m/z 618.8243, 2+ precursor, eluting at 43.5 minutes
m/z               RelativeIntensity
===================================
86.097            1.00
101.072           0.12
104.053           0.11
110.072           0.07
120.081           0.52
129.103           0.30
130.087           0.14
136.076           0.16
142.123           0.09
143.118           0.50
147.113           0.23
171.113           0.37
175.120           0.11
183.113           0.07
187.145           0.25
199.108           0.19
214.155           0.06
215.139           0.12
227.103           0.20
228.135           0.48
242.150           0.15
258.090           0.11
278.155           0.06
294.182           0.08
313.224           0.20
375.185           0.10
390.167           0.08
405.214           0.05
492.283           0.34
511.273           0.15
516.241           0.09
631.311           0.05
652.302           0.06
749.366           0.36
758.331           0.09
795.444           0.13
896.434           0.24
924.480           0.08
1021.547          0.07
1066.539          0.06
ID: VAGIFPC(+57.02)PTFK
Reliability: 99%
Mods: carbamidomethylation on C7; Chemical formula: C59H89N13O14S; Bonds covered: 7 of 10; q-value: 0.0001; Source protein: Putative lipid scramblase CLPTM1 (Clptm1, Q8VBZ3); Protein positions: 448-458; Taxon: Mus musculus; Observed mass: 1235.634 Da; Order not shown by the fragments: V1-A2, P6-C7, P8-T9
Ions assigned: imm. L/I at 86.097, imm. F at 120.081, y1-H2O at 129.103, y1-NH3 at 130.087, a2 at 143.118, y1 at 147.113, b2 at 171.113, int. PT at 199.108, b3 at 228.135, int. AGI at 242.150, int. PC(+57.02) at 258.090, y2 at 294.182, y6^2+ at 375.185, y4 at 492.283, y6 at 749.366, y7 at 896.434, y9 at 1066.539

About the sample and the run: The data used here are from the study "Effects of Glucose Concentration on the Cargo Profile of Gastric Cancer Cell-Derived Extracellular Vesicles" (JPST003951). Organism(s): Mus musculus. Sample details: strain: GAN-KP gastric cancer cells; material: extracellular vesicles from conditioned medium. Digestion: trypsin. Spectra from Q Exactive.